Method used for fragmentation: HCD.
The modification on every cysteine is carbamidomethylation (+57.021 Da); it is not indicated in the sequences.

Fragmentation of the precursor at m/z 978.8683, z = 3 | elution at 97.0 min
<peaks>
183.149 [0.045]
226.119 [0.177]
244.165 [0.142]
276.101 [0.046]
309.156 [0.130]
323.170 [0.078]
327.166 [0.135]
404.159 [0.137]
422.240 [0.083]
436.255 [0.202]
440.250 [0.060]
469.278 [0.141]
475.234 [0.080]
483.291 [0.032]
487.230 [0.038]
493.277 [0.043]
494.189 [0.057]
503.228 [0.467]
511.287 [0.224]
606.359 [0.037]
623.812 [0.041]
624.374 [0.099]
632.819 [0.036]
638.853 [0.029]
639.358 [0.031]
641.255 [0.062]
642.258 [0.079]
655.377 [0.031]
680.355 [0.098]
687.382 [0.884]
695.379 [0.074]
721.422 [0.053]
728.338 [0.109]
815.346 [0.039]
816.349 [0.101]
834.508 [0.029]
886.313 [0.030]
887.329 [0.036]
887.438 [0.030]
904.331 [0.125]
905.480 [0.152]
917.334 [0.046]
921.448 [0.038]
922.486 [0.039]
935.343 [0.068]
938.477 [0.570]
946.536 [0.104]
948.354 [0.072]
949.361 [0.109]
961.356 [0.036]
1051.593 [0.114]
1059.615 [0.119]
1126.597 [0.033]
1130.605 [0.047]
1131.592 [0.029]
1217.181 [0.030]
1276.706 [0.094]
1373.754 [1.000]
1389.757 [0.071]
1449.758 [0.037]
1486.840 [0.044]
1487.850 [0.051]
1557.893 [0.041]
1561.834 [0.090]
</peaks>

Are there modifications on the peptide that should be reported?
Yes, as follows: oxidation on M1.

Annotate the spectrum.
244.17 = y2 | 469.28 = y4 | 655.38 = y6 | 1051.59 = y9 | 1276.71 = y11 | 638.85 = y11++ | 1373.75 = y12 | 687.38 = y12++ | 1486.84 = y13 | 276.10 = b2 | 404.16 = b3 | 503.23 = b4 | 728.34 = b6 | 938.48 = b8 | 1561.83 = b14 | 921.45 = b8-NH3 | 475.23 = a4 | 226.12 = PQ internal | 309.16 = PQT-H2O internal | 323.17 = PQP internal | 327.17 = PQT internal | 422.24 = VPQP internal | 436.26 = PQPI internal | 440.25 = IPQT internal | 511.29 = PQTLA internal | 624.37 = PQTLAL internal | 639.36 = y11++ isotope | 1487.85 = y13 isotope

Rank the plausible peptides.
* M[Oxidation]QQVPQPIPQTLALPPQPLWSVPQPK, 99%

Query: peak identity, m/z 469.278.
That peak, m/z 469.278, is y4: the last 4 residues (PQPK), charge 1+.

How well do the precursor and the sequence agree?
By calculation the m/z is 978.8685, which means an error of -0.2 ppm.

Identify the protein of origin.
Beta-casein (CSN2, P05814), residues 150 to 175.

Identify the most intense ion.
What appears at m/z 1373.754 is y12, namely the last 12 residues (PPQPLWSVPQPK), charge 1+.